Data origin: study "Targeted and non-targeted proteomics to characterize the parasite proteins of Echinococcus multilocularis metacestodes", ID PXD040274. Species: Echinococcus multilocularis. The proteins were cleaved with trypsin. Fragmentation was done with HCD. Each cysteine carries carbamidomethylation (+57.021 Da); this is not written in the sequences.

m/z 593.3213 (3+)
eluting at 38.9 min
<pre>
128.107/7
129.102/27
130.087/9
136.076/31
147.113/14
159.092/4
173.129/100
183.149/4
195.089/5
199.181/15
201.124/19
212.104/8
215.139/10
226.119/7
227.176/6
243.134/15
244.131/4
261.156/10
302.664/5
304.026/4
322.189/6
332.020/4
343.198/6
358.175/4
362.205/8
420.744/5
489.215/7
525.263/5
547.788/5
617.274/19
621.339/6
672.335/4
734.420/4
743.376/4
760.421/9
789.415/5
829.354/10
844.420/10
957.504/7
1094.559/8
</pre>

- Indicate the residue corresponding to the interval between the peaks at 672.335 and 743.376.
  Gap: 71.041 | Match: alanine (A) | Residue mass: 71.037

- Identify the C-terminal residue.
  K, that is, lysine.

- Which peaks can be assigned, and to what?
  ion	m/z
y(1)	147.113
y(2)	261.156
y(3)	362.205
y(4)	525.263
y(5)	672.335
y(6)	743.376
y(7)	844.420
y(8)	957.504
y(9)	1094.559
y(9)(2+)	547.788
y(13)(2+)	789.415
b(2)	201.124
y(1)-H2O	129.102
y(1)-NH3	130.087
y(2)-NH3	244.131
a(2)	173.129
internal IL-CO	199.181
internal LT	215.139
internal IL	227.176
internal LE	243.134
immonium Y	136.076

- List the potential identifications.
  SILELQHLTAFYTNK
Conf.: confident, 99%

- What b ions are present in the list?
  b2.